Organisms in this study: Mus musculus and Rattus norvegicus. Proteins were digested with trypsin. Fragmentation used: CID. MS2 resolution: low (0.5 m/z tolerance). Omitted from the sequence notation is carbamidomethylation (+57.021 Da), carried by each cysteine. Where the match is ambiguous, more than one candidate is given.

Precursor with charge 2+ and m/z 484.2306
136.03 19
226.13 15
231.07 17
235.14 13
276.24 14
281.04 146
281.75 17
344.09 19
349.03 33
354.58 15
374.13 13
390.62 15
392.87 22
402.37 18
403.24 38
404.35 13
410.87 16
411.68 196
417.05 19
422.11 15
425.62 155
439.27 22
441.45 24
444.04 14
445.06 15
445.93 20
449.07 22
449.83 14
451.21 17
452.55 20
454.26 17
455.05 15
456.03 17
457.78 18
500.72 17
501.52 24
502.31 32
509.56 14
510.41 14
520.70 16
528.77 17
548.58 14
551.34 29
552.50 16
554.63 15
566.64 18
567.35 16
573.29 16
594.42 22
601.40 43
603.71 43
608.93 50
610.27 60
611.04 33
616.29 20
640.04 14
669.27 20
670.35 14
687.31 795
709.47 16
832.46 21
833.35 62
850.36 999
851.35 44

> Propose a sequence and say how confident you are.
[Gln->pyro-Glu]-QFDKNAYV
Confidence: very high
Lower-ranked matches: none

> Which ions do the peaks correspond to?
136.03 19 n/a
226.13 15 n/a
231.07 17 n/a
235.14 13 n/a
276.24 14 n/a
281.04 146 y2
281.75 17 n/a
344.09 19 n/a
349.03 33 n/a
354.58 15 n/a
374.13 13 n/a
390.62 15 n/a
392.87 22 n/a
402.37 18 n/a
403.24 38 n/a
404.35 13 n/a
410.87 16 n/a
411.68 196 n/a
417.05 19 n/a
422.11 15 n/a
425.62 155 b7^2
439.27 22 n/a
441.45 24 n/a
444.04 14 n/a
445.06 15 n/a
445.93 20 n/a
449.07 22 y4-NH3
449.83 14 n/a
451.21 17 n/a
452.55 20 n/a
454.26 17 n/a
455.05 15 n/a
456.03 17 n/a
457.78 18 n/a
500.72 17 n/a
501.52 24 n/a
502.31 32 b4
509.56 14 n/a
510.41 14 n/a
520.70 16 n/a
528.77 17 n/a
548.58 14 n/a
551.34 29 n/a
552.50 16 n/a
554.63 15 n/a
566.64 18 n/a
567.35 16 n/a
573.29 16 n/a
594.42 22 y5
601.40 43 n/a
603.71 43 n/a
608.93 50 n/a
610.27 60 n/a
611.04 33 n/a
616.29 20 n/a
640.04 14 n/a
669.27 20 n/a
670.35 14 n/a
687.31 795 b6
709.47 16 n/a
832.46 21 b7-H2O
833.35 62 b7-NH3
850.36 999 b7
851.35 44 b7 iso1

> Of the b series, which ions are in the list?
b4, b6 and b7.

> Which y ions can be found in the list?
y2 and y5.

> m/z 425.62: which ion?
Identity of m/z 425.62: b7^2 - the first 7 residues (QFDKNAY), charge 2+.